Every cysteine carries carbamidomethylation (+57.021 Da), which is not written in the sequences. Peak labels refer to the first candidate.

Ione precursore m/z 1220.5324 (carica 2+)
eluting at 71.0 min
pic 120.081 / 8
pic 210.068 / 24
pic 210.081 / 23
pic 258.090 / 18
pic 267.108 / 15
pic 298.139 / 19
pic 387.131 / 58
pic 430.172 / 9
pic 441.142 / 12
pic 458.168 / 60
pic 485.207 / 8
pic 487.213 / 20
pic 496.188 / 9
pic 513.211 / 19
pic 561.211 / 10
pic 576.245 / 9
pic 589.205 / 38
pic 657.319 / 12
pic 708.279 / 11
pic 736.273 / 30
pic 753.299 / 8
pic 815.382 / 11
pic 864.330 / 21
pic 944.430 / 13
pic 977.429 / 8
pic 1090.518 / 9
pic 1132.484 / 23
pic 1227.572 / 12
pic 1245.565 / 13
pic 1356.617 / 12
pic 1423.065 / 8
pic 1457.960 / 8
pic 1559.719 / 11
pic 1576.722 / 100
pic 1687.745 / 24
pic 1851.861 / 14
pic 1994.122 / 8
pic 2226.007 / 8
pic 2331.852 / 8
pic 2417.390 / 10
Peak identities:
1576.722	y15+
458.168	b4+
387.131	b3+
589.205	b5+
736.273	b6+
1687.745	y16-NH3+
1132.484	y11+
864.330	b7+
487.213	y4+
298.139	int(PEA)
258.090	b2+
267.108	int(HE)
1851.861	y17+
944.430	y9+
1245.565	y12+
657.319	y6+
1227.572	y12-H2O+
815.382	y8+
708.279	a6+
561.211	a5+
430.172	a4+
576.245	int(PEAMF)
120.081	imm. F
Leading candidate: CPEAMFQPSFLGMESAGIHETT, probability 0.99
Calculated mass: 2439.0545 Da | Error: -1.7 ppm | Share of listed intensity explained: 74% | From protein: Actin, cytoplasmic-like (LOC116305986, A0A6P8IXP3) | Protein positions: 258-279 | Observed mass: 2439.050 Da | Peptide ends: one end was not made by the enzyme

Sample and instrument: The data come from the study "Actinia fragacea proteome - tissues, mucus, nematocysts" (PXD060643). Organism: Actinia fragacea. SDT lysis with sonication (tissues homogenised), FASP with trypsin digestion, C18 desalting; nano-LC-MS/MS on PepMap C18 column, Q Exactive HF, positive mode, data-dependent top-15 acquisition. Protein cleavage by trypsin. Instrument of acquisition: Q Exactive HF.